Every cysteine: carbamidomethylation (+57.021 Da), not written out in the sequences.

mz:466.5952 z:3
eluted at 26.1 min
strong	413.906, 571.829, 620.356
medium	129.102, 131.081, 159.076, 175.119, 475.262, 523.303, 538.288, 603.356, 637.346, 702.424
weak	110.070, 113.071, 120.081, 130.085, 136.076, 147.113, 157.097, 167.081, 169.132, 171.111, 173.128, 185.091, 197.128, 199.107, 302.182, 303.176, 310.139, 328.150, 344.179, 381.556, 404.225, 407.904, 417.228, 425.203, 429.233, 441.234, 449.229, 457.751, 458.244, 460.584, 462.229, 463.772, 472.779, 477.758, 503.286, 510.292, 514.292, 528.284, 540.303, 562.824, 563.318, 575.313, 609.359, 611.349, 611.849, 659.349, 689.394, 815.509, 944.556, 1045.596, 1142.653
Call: ASPPTELVKATQR (prob. 99%)
Mods: none
Calculated mass: 1396.7674 Da
Bond coverage: 11 of 12
Observed mass: 1396.764 Da
Stretches of unproven order: A1-S2
Fragment matches: 175.119 is y1; 303.176 is y2; 404.225 is y3; 475.262 is y4; 603.356 is y5; 302.182 is y5++; 702.424 is y6; 815.509 is y7; 944.556 is y8; 472.779 is y8++; 1045.596 is y9; 523.303 is y9++; 1142.653 is y10; 571.829 is y10++; 381.556 is y10+++; 620.356 is y11++; 413.906 is y11+++; 159.076 is b2; 463.772 is y8-H2O++; 562.824 is y10-H2O++; 563.318 is y10-NH3++; 611.349 is y11-H2O++; 131.081 is a2; 157.097 is SP-CO internal; 167.081 is SP-H2O internal; 171.111 is PT-CO internal; 185.091 is SP internal; 199.107 is PT internal; 310.139 is PTE-H2O internal; 328.150 is PTE internal; 344.179 is TEL internal; 425.203 is PPTE internal; 441.234 is PTEL internal; 538.288 is PPTEL internal; 540.303 is PTELV internal; 611.849 is y11-H2O++ M+1

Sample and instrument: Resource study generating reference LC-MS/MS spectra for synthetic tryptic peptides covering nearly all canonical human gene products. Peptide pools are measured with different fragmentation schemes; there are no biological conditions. Peptides were fragmented with HCD. No biological sample was used; the peptides were synthesised.